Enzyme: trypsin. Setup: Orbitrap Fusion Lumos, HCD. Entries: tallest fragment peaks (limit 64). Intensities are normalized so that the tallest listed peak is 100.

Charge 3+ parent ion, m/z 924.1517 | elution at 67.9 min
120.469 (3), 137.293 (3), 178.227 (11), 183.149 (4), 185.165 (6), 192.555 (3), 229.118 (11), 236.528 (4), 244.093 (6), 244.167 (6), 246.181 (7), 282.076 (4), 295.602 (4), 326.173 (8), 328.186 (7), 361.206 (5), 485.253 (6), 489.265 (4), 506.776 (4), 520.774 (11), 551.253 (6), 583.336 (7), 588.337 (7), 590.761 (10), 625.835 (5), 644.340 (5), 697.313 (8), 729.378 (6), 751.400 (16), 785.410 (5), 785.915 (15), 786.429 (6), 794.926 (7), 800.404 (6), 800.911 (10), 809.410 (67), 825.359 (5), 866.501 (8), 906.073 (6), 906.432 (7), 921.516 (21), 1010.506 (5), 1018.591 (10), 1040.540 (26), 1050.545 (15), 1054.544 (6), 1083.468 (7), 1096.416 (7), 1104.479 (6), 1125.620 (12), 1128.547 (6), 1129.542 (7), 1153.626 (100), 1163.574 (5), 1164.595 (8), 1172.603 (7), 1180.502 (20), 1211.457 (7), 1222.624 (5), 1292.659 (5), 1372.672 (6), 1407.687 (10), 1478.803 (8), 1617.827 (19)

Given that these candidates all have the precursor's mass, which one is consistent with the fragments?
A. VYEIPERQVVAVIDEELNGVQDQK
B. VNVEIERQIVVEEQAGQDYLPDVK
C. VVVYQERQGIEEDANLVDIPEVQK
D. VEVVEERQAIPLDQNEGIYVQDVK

Pick D, VEVVEERQAIPLDQNEGIYVQDVK. Ion matches (b and y): 0 for A, 2 for B, 0 for C and 22 for D.

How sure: near certain, 99%
Peak annotations: 1153.626: b10, 809.410: y14^2, 1040.540: b9, 921.516: y8, 1617.827: y14, 751.400: y6, 1050.545: y9, 229.118: b2, 520.774: b9^2, 1407.687: y12, 800.911: y14-NH3^2, 326.173: PLD internal, 1164.595: y10, 1478.803: b13, 697.313: PLDQNE internal, 588.337: y5, 328.186: b3, 794.926: b14-H2O^2, 246.181: y2, 1172.603: y20^2, 485.253: b8^2, 244.093: DQ internal, 800.404: y14-H2O^2, 1292.659: y11, 361.206: y3, 1010.506: b18^2, 1163.574: y20-H2O^2, 625.835: b11^2, 489.265: y4